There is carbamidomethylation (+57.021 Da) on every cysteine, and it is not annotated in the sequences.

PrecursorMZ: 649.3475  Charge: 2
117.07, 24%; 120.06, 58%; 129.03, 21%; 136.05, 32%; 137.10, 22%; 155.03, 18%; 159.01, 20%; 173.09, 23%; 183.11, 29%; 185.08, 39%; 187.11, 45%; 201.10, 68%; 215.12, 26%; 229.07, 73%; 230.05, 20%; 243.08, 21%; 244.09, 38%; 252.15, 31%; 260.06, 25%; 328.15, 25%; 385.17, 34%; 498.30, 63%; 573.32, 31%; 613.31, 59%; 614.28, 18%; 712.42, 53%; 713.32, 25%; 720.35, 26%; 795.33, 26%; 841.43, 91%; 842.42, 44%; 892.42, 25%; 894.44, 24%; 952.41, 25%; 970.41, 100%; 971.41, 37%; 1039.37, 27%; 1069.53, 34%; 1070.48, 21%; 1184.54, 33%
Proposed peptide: LDVEEVDLSLR(+10)
Probability correct: 99%
Modifications: a heavy SILAC label on R11; Chemical formula: C49[13C]6H94N10[15N]4O21; Source protein: Gem-associated protein 4 (GEMIN4, P57678); Protein positions: 662-672; Organism: Homo sapiens; Observed mass: 1296.680 Da; Stretches of unproven order: S9-L10
Fragment matches:
970.41  y_8
841.43  y_7
229.07  b_2
201.10  a_2
498.30  y_4
613.31  y_5
712.42  y_6
842.42  y_7 M+1
185.08  y_1
971.41  y_8 M+1
1069.53  y_9
385.17  y_3
1184.54  y_10
952.41  y_8-H2O
713.32  y_6 M+1
328.15  b_3
1070.48  y_9 M+1
614.28  y_5 M+1

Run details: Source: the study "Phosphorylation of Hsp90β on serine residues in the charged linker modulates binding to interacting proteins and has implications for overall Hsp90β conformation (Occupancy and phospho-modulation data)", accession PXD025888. The sample under study is from Homo sapiens. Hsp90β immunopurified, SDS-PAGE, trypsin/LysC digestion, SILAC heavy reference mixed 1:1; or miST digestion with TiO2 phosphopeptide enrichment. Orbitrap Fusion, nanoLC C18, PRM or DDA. Instrument: Orbitrap Fusion. Fragment masses are of low resolution, good to about 0.5 m/z.